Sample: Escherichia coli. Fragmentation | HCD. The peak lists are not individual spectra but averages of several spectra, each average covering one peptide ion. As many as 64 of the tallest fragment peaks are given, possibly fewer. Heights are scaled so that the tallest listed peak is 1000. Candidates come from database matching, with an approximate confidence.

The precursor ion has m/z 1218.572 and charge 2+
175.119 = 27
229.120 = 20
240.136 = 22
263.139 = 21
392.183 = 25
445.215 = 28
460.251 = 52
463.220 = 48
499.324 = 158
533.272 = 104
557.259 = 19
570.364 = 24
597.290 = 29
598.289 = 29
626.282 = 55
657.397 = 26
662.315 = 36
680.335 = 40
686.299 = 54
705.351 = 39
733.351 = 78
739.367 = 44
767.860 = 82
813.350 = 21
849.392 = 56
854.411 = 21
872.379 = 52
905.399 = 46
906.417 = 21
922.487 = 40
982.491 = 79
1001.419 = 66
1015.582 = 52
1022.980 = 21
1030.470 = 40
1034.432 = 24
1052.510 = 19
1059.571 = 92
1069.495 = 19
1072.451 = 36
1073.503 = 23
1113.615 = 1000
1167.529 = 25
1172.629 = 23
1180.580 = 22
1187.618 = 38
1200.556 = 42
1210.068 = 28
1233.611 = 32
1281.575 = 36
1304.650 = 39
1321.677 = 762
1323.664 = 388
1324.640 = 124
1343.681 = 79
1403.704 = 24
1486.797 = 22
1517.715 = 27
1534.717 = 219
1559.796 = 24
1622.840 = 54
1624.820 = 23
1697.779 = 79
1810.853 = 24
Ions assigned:
ion	m/z
y1	175.119
y4	460.251
y9	1030.470
y10	1167.529
y11	1281.575
y14	1534.717
y14²⁺	767.860
y15	1697.779
y15²⁺	849.392
y16	1810.853
y18²⁺	1022.980
b2	263.139
b3	392.183
b4	463.220
b5	626.282
b6	739.367
a5	598.289
precursor-NH3²⁺	1210.068
Peptide: VYEAYIYPGVNHGFHNDSTPR
Estimated confidence: 99%
Mods: none | Molecular formula: C111H154N30O33 | Theoretical neutral mass: 2435.1295 Da | Cleavages seen: 11 of 20 | Stretches of unproven order: V1-Y2, P8-V10, G13-D17, S18-P20